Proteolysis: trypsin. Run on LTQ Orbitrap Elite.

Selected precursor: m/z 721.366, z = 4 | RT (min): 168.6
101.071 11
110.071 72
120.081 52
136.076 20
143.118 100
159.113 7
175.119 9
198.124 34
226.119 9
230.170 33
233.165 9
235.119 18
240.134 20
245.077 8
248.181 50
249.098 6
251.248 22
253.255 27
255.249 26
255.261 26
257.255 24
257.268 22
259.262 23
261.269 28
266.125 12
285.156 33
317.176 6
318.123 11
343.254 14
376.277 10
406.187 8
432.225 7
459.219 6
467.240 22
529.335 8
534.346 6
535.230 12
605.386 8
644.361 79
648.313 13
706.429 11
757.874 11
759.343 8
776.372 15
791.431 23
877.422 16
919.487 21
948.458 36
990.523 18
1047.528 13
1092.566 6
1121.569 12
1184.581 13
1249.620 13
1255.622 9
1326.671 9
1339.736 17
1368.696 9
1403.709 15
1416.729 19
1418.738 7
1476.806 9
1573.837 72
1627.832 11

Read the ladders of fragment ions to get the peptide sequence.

The precursor at m/z 721.366 with charge 4+ has a neutral mass of 2881.435 Da.

Beginning at water plus a proton (19.018), read the y ions from the C-terminus:
y1 175.119: +156.101 = R
y3 406.187: +231.068 = a gap (could be A + C(+57.02), in either order)
y4 535.230: +129.043 = E
y5 648.313: +113.083 = L/I
y6 776.372: +128.059 = Q
y7 877.422: +101.050 = T
y8 948.458: +71.036 = A
y9 1047.528: +99.070 = V
y10 1184.581: +137.053 = H
y11 1255.622: +71.041 = A
y12 1368.696: +113.074 = L/I
The gap from the last y ion to the whole peptide (MH+) is 1513.75, which corresponds to a gap, not read here

b series, N-terminal residue first, counted from a proton (1.007):
b1 343.254: +342.247 = L/I with the terminal +229.16
b2 529.335: +186.081 = W
b3 644.361: +115.026 = D
b4 791.431: +147.070 = F
b5 919.487: +128.056 = Q
b6 990.523: +71.036 = A
b7 1121.569: +131.046 = M
b8 1249.620: +128.051 = Q
b ion 1627.832: +378.212 = a gap, not read here

b 1249.620 plus y 1368.696 differs from the neutral mass plus two protons by 265.13 = a gap (could be H + Q, in either order)

Together the steps give [TMT6plex]-LWDFQAMQ<265.13>LAHVATQLE<231.068>R, with each open stretch written as its mass. Mass does not tell L from I, so L stands for either.

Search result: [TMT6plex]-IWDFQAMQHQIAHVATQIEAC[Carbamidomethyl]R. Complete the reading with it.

- HQ: calculated 265.117, observed 265.13
- AC[Carbamidomethyl]: calculated 231.068, observed 231.068
Total: 2881.432 Da calculated, 2881.435 Da from the precursor.

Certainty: 99%
Peak assignments: 101.071 is imm. Q, 110.071 is imm. H, 120.081 is imm. F, 175.119 is y1, 230.170 is cleaved tag, 318.123 is y2-NH3, 343.254 is b1, 406.187 is y3, 529.335 is b2, 535.230 is y4, 644.361 is b3, 648.313 is y5, 757.874 is b10++, 759.343 is y6-NH3, 776.372 is y6, 791.431 is b4, 877.422 is y7, 919.487 is b5, 948.458 is y8, 990.523 is b6, 1047.528 is y9, 1121.569 is b7, 1184.581 is y10, 1249.620 is b8, 1255.622 is y11, 1368.696 is y12, 1627.832 is b11